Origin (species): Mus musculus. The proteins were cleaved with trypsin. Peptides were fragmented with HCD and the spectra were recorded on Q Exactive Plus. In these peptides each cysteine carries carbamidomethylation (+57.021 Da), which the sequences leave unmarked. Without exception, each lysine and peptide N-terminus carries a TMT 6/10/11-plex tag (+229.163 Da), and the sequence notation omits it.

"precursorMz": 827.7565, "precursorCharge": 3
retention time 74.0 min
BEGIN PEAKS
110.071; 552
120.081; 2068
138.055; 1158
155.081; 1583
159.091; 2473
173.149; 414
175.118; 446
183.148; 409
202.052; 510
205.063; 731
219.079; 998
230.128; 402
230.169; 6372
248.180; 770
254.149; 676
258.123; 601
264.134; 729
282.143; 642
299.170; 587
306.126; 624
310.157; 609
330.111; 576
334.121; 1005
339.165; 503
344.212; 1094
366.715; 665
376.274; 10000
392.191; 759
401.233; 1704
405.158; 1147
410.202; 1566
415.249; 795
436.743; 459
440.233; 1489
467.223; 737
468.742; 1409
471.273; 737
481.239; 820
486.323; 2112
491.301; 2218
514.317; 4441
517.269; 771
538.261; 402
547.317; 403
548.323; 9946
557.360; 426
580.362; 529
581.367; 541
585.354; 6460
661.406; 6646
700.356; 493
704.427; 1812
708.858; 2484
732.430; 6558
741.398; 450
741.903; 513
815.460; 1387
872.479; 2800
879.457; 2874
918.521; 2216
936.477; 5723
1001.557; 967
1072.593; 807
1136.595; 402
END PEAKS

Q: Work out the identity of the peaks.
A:
| m/z | ion |
|---|---|
| 376.27 | y1 |
| 548.32 | y3 |
| 661.41 | y4 |
| 585.35 | b4 |
| 230.17 | tag ion |
| 936.48 | b7 |
| 514.32 | b3 |
| 879.46 | b6 |
| 872.48 | b7-64 |
| 159.09 | imm(W) |
| 491.30 | y2 |
| 918.52 | y6 |
| 486.32 | a3 |
| 120.08 | imm(F) |
| 401.23 | b2 |
| 155.08 | int(GP) |
| 410.20 | int(PPSQ) |
| 815.46 | b6-64 |
| 405.16 | int(AM[+15.9949]W) |
| 344.21 | b1 |
| 334.12 | int(M[+15.9949]W) |
| 219.08 | int(AM[+15.9949]) |
| 1001.56 | y7-64 |
| 481.24 | int(PPSQA) |
| 1072.59 | y8-64 |
| 205.06 | int(M[+15.9949]G) |
| 264.13 | int(PPS-18) |
| 282.14 | int(PPS) |
| 306.13 | int(M[+15.9949]W-28) |
| 258.12 | int(WA) |
| 339.17 | int(GPPS) |
| 557.36 | a4 |
| 230.13 | int(WA-28) |
| 1136.60 | y8 |

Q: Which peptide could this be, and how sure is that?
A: NGIAFM[+15.9949]GPPSQAM[+15.9949]WALGDK
Match probability: 99%
Alternatives: -

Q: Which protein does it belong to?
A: Acetyl-CoA carboxylase 1 (Acaca, Q5SWU9), residues 224 to 242.

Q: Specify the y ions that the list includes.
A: y1, y2, y3, y4, y6 and y8.